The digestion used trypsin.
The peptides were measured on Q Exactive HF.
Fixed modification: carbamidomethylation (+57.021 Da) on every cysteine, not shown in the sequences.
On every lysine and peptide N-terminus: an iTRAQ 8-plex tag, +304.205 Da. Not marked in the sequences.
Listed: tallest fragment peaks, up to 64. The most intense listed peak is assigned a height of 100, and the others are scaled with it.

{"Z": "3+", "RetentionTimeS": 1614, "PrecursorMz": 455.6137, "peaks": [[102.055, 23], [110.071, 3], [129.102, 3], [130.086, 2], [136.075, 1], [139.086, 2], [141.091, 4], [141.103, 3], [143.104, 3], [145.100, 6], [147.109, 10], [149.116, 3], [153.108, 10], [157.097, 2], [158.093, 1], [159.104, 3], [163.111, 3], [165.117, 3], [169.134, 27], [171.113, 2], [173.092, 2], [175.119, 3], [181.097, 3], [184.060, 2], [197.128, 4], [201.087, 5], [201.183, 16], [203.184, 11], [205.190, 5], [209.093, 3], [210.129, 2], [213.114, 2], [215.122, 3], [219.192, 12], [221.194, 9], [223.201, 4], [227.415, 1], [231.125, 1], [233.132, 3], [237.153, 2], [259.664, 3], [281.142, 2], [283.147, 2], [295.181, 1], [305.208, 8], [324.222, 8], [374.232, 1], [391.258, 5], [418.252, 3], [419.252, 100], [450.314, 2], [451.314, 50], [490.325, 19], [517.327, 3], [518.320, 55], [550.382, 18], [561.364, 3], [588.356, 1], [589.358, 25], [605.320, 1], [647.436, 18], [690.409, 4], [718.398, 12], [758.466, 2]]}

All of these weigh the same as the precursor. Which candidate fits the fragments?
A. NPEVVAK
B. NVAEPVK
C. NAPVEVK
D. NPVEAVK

B fits best. Matched b and y fragment ions: 2 for A, 8 for B, 3 for C and 3 for D.

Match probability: 99%
Peaks accounted for:
mz,ion
102.06,imm(E)
169.13,internal PV-CO
171.11,internal VA
173.09,internal AE-CO
197.13,internal PV
201.09,internal AE
305.21,tag ion
324.22,y3++
391.26,a1
419.25,b1
451.31,y1
490.33,a2
518.32,b2
550.38,y2
561.36,a3
589.36,b3
647.44,y3
718.40,b4
758.47,y4-H2O